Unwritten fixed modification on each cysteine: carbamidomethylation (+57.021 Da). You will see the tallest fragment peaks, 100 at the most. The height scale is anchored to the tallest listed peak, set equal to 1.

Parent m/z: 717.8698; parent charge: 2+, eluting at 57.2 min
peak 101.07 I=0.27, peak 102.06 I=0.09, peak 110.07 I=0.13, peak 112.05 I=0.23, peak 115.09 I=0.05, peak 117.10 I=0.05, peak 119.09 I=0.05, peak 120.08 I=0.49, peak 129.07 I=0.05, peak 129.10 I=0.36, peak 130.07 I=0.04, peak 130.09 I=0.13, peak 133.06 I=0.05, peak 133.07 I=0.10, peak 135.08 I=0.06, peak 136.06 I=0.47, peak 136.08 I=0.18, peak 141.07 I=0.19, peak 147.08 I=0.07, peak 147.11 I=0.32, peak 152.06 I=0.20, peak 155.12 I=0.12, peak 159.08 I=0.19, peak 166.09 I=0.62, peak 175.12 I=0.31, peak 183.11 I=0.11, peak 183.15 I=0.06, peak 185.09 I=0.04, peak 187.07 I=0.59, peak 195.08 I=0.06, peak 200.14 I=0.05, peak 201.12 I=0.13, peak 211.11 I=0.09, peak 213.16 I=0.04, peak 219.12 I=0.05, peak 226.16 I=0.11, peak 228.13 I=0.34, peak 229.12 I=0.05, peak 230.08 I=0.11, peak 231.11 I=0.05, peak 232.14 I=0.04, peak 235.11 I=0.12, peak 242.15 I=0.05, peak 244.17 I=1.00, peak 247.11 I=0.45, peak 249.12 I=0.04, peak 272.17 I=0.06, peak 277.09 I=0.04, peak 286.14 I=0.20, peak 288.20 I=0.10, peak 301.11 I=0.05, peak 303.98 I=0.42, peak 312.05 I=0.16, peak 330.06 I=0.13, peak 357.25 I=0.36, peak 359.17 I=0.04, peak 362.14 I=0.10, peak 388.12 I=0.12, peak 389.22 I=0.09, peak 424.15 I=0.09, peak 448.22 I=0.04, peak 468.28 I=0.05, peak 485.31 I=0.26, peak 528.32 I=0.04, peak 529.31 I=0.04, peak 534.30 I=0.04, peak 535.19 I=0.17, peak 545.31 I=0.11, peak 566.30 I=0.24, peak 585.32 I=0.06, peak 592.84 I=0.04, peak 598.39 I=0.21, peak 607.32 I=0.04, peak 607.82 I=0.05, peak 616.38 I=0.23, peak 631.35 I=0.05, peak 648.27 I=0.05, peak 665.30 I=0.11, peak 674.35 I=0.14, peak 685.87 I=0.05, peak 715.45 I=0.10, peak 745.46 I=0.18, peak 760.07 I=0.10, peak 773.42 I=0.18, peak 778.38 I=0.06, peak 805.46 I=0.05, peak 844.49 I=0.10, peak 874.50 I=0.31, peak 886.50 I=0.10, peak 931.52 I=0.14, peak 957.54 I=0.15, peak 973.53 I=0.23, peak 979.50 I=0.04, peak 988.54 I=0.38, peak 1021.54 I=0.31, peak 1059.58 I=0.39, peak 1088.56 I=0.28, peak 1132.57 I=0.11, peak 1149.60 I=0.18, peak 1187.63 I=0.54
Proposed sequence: GEVQM[+15.9949]EFIQLPK - 0.99
Mods: oxidation on M5; Molecular formula: C64H103N15O20S; Theoretical neutral mass: 1433.7225 Da; Error: +1.8 ppm; Explained intensity: 39%; Bonds covered: 10 of 11; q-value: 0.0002; Protein match: Microtubule-associated protein 2 (Map2, P20357); Protein's organism: Mus musculus; Precursor neutral mass: 1433.725 Da
Assignments: {"101.07": "imm(Q)", "102.06": "imm(E)", "120.08": "imm(F)", "129.10": "y1-H2O", "130.09": "y1-NH3", "147.11": "y1", "159.08": "a2", "187.07": "b2", "226.16": "y2-H2O", "244.17": "y2", "286.14": "b3", "357.25": "y3", "389.22": "int(FIQ)", "424.15": "int(M[+15.9949]EF)", "468.28": "y4-NH3", "485.31": "y4", "566.30": "y9-H2O++", "598.39": "y5", "685.87": "prec-CH4SO++", "745.46": "y6", "874.50": "y7", "957.54": "y8-CH4SO", "1021.54": "y8", "1132.57": "y9-NH3", "1149.60": "y9"}

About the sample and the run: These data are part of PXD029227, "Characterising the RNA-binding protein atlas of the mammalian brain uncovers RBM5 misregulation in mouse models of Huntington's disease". The sample was obtained from Mus musculus. Digested with trypsin. Acquired with HCD fragmentation.